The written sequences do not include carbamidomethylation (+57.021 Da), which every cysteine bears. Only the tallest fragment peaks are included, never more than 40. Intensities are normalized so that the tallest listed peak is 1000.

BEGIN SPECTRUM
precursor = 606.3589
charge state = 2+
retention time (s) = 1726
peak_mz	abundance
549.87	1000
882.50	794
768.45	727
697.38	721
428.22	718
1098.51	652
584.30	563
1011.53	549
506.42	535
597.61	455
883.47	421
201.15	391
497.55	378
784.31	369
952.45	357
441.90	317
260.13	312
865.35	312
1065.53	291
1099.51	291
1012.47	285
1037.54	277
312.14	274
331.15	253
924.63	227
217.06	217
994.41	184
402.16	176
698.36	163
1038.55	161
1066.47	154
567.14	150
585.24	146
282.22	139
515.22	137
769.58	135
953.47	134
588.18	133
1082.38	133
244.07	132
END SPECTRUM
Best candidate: LSENALRPALK
How sure: very strong
Next best: none
Modified residues: none
Calculated mass: 1210.7034 Da
Precursor error: -0.1 ppm
Bonds covered: 10 of 10
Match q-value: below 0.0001
Protein: Plipastatin synthase subunit C (ppsC, P39847)
Protein's organism: Bacillus subtilis
Peak labels:
y10^2	549.87
y8	882.50
y7	768.45
y6	697.38
y4	428.22
y10	1098.51
y5	584.30
y9	1011.53
y9^2	506.42
precursor-H2O^2	597.61
y8 isotope	883.47
b2	201.15
b7	784.31
b9	952.45
y8^2	441.90
y2	260.13
b10	1065.53
y10 isotope	1099.51
y9 isotope	1012.47
a10	1037.54
b3-H2O	312.14
y3	331.15
y9-NH3	994.41
y6 isotope	698.36
b10 isotope	1066.47
y5 isotope	585.24
b5	515.22
y7 isotope	769.58
b9 isotope	953.47

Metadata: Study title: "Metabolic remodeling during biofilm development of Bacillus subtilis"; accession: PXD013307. This sample is of Bacillus subtilis subsp. subtilis NCIB 3610 = ATCC 6051 = DSM 10 origin. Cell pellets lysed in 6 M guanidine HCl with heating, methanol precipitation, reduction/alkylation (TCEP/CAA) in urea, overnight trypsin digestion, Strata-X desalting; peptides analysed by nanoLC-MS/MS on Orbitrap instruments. Sample details: strain: NCIB 3610; material: pellicle biofilm cells; time: 28 h. Proteins were proteolysed with trypsin. Fragmentation technique: HCD. Fragment masses are of low resolution, good to about 0.5 m/z.